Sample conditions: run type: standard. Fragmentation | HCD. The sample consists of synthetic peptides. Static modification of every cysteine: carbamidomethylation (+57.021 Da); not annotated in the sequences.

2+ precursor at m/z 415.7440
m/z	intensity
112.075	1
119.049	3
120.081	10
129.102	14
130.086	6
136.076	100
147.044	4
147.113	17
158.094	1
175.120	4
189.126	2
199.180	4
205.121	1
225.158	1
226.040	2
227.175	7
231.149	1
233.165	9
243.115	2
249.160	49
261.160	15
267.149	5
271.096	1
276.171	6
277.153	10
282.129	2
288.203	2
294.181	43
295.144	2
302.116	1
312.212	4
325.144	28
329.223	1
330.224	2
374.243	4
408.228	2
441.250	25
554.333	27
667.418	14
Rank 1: YLIFFK (almost certain)
PTMs: none; Monoisotopic mass: 829.4738 Da; Matched intensity: 85%; Backbone bonds with an ion: 5 of 5; Observed mass: 829.473 Da; Order not fixed by the main ion series: none
Ions assigned: y1 at 147.113 | y2 at 294.181 | y3 at 441.250 | y4 at 554.333 | y5 at 667.418 | b2 at 277.153 | y1-H2O at 129.102 | y1-NH3 at 130.086 | y2-H2O at 276.171 | a2 at 249.160 | internal-LI-CO at 199.180 | internal-LI at 227.175 | internal-IF-CO at 233.165 | internal-IF at 261.160 | internal-FF-CO at 267.149 | internal-FF at 295.144 | internal-LIF at 374.243 | internal-IFF at 408.228 | imm(F) at 120.081 | imm(Y) at 136.076